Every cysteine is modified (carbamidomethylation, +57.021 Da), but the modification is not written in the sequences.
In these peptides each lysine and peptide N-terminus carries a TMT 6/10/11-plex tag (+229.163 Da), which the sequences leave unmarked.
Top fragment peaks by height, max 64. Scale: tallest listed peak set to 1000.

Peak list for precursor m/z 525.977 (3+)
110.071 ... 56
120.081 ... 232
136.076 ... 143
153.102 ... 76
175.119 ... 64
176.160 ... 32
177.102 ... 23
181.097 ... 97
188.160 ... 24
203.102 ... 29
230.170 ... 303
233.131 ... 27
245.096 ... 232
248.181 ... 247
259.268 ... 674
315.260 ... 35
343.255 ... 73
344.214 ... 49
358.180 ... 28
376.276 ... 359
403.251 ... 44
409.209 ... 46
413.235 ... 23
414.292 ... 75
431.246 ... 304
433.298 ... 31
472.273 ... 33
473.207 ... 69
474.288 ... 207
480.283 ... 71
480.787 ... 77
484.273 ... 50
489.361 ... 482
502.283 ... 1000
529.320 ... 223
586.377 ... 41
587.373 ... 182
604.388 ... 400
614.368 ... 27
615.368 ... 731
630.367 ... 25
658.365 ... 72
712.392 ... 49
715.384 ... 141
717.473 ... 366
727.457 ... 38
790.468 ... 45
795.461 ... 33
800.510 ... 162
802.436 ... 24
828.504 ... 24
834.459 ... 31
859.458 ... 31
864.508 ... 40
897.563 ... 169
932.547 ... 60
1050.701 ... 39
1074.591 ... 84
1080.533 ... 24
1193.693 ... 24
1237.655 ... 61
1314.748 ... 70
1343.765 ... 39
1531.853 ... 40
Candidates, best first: {"NSAIPM(+15.99)LDLK": 0.99}
Mods: oxidation on M6 | Molecular formula: C64[13C]8H124N14[15N]2O20S | Share of listed intensity explained: 62% | Backbone bonds with an ion: 9 of 9 | Measured neutral mass: 1574.909 Da
Identified fragments:
| m/z | ion |
|---|---|
| 502.283 | b3 |
| 615.368 | b4 |
| 489.361 | y2 |
| 604.388 | y3 |
| 717.473 | y4 |
| 376.276 | y1 |
| 431.246 | b2 |
| 230.170 | intact tag |
| 245.096 | internal PM(+15.99) |
| 474.288 | a3 |
| 587.373 | a4 |
| 897.563 | y6-CH4SO |
| 800.510 | y5-CH4SO |
| 473.207 | internal PM(+15.99)LD |
| 484.273 | b3-H2O |
| 344.214 | b1 |
| 403.251 | a2 |
| 586.377 | y3-H2O |
| 864.508 | y5 |
| 795.461 | b6-CH4SO |
| 859.458 | b6 |
| 358.180 | internal IPM(+15.99) |
| 413.235 | b2-H2O |

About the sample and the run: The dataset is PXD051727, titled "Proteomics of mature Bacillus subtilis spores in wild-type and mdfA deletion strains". The sample was sourced from Bacillus subtilis PY79. Conditions of this sample: strain: PY79; material: mature spores; extract: high pH reversed-phase peptide fraction; fraction: 5. Proteolysis: trypsin. Acquisition instrument: Orbitrap Fusion.